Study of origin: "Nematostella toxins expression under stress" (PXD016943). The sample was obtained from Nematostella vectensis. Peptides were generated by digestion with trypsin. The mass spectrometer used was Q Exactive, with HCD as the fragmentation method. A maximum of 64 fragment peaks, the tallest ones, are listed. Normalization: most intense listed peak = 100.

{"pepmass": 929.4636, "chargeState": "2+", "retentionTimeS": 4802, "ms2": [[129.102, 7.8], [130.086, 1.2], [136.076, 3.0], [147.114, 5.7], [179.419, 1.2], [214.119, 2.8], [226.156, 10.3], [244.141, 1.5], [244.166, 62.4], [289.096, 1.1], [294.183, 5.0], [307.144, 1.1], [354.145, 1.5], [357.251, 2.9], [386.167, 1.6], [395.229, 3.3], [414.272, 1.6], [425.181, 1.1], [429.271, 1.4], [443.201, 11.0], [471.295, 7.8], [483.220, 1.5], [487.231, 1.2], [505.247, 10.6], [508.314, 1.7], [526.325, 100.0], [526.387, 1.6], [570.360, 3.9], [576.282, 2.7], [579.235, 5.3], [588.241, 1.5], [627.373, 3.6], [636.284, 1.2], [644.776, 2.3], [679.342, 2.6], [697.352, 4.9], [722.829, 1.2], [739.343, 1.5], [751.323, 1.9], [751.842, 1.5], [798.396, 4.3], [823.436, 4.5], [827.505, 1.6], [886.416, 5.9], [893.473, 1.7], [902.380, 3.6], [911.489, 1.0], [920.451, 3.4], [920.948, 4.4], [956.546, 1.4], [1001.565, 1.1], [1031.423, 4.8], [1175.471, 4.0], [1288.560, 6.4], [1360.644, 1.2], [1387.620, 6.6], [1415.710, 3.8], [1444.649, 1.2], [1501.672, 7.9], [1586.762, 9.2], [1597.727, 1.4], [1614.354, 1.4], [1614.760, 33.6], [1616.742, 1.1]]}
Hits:
1. RGNDEC[+57.0215]GIESGIVGGLPK, almost certain
Modified residues: carbamidomethylation on C6; Molecular formula: C76H128N24O28S; Calculated monoisotopic mass: 1856.9051 Da; Explained intensity: 54%; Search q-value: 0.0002; From protein: Peptidase C1A papain C-terminal domain-containing protein (NEMVEDRAFT_v1g191860, A7SNX0); Position in protein: 237-254; Order not shown by the fragments: R1-D4, E5-I8, S10-G11
Annotated peaks: 129.10 (y1-H2O), 130.09 (y1-NH3), 147.11 (y1), 214.12 (internal-VGG), 226.16 (y2-H2O), 244.17 (y2), 357.25 (y3), 414.27 (y4), 443.20 (b4), 471.30 (y5), 570.36 (y6), 579.24 (b11-H2O^2), 588.24 (b11^2), 722.83 (b14^2), 827.51 (y9), 902.38 (b8), 920.45 (precursor-H2O^2), 920.95 (precursor-NH3^2), 956.55 (y10), 1031.42 (b9), 1175.47 (b11), 1288.56 (b12), 1387.62 (b13), 1415.71 (y14), 1444.65 (b14), 1501.67 (b15), 1586.76 (a16), 1597.73 (b16-NH3), 1614.76 (b16)